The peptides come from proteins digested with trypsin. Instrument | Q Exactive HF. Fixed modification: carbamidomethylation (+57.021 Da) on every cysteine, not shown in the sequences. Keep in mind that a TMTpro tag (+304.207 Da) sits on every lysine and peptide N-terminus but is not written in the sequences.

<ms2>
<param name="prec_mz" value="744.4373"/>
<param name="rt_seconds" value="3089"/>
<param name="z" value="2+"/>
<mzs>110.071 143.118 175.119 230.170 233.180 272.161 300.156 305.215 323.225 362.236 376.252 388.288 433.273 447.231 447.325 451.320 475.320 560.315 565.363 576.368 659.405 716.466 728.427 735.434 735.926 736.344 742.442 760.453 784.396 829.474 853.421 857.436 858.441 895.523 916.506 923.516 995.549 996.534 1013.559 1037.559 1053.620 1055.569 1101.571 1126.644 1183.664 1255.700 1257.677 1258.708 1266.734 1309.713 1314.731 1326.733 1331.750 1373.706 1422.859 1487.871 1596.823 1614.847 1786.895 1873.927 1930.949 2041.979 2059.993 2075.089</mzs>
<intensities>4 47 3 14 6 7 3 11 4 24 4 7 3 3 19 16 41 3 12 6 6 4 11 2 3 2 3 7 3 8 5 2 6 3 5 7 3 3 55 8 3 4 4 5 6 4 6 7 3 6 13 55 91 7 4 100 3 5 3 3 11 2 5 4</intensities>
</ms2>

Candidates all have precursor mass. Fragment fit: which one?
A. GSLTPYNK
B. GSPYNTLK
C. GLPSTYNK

Candidate C. Series b and y, matched ions: 8 for A, 4 for B and 13 for C.

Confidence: 0.99
Annotated peaks: 1487.871 = prec; 1013.559 = y6; 475.320 = b2; 362.236 = b1; 447.325 = a2; 451.320 = y1; 565.363 = y2; 305.215 = intact tag; 728.427 = y3; 829.474 = y4; 1037.559 = b7; 760.453 = b5; 923.516 = b6; 659.405 = b4; 916.506 = y5; 1126.644 = y7; 735.926 = prec-NH3(2+); 895.523 = a6; 996.534 = y6-NH3; 995.549 = y6-H2O; 742.442 = b5-H2O; 735.434 = prec-H2O(2+)